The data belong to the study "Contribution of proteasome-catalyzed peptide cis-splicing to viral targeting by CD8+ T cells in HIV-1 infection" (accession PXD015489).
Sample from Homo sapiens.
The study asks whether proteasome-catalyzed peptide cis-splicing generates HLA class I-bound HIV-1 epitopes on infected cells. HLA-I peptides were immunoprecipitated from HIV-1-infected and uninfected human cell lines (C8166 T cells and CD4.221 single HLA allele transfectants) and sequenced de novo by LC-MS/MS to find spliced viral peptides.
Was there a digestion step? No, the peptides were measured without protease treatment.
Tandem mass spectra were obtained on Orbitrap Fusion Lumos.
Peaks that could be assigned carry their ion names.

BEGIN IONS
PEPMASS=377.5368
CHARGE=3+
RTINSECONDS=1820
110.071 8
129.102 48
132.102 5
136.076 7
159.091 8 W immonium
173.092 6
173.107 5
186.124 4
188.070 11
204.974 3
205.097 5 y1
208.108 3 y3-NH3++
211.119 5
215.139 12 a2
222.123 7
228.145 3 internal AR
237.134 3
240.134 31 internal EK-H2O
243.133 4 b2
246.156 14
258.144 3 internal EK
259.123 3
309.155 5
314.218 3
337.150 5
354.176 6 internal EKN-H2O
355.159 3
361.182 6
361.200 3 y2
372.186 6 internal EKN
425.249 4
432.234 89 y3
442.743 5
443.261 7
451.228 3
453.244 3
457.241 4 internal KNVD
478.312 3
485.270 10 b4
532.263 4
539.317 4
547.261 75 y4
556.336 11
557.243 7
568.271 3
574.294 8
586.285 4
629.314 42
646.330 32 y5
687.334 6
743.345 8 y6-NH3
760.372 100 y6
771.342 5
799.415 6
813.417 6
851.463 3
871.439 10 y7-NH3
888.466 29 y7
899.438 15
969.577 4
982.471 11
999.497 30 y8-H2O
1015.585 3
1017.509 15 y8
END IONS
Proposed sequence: LEKNVDARW [0.99]
PTMs: none
Calculated mass: 1129.5880 Da
Share of listed intensity explained: 61%
Backbone bonds with an ion: 8 of 8
Source protein: STE20-like serine/threonine-protein kinase (SLK, Q9H2G2)
Residues: 273-281
Measured neutral mass: 1129.589 Da